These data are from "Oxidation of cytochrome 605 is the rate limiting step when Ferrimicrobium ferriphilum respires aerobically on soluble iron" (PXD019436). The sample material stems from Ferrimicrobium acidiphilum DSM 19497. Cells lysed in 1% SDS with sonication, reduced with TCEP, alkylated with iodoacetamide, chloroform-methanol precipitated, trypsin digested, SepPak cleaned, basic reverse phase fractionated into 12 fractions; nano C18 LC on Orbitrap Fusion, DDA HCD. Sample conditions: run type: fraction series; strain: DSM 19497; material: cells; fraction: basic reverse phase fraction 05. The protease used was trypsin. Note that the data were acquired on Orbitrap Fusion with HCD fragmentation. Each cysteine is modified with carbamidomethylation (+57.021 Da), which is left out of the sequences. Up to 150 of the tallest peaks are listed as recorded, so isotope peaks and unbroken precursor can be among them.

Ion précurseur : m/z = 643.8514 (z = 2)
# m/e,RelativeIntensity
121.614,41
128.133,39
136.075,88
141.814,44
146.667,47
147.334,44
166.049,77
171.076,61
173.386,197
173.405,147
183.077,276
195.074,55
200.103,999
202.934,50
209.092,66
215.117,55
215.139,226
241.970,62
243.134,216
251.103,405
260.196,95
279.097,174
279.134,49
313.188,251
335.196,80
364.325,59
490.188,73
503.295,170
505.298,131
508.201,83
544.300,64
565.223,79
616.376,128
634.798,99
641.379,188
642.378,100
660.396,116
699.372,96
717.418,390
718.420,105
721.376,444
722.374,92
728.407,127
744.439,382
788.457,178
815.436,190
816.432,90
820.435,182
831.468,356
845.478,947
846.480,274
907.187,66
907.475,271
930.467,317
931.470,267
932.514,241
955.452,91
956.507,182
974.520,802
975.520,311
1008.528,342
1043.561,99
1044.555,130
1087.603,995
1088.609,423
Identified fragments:
m/z 260.196: y2 +LK
m/z 660.396: y6
m/z 717.418: y7 +G
m/z 788.457: y8 +A
m/z 845.478: y9 +G
m/z 974.520: y10 +E
m/z 1087.603: y11 +L
m/z 544.300: y11++
m/z 200.103: b2 +AQ
m/z 313.188: b3 +L
m/z 956.507: y10-H2O
m/z 183.077: b2-NH3
m/z 215.139: int. LE-CO
m/z 243.134: int. LE
m/z 718.420: y7 M+1
m/z 846.480: y9 M+1
m/z 975.520: y10 M+1
m/z 1088.609: y11 M+1
Best hit: AQLEGAGATVELK
Match confidence: 99%
PTMs: none | Precursor error: +0.4 ppm | Matched intensity: 51% | Backbone bonds with an ion: 7 of 12 | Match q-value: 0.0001 | Protein: Large ribosomal subunit protein bL12 (rplL, A0A0D8FXJ3) | Position in protein: 118-130 | Precursor neutral mass: 1285.688 Da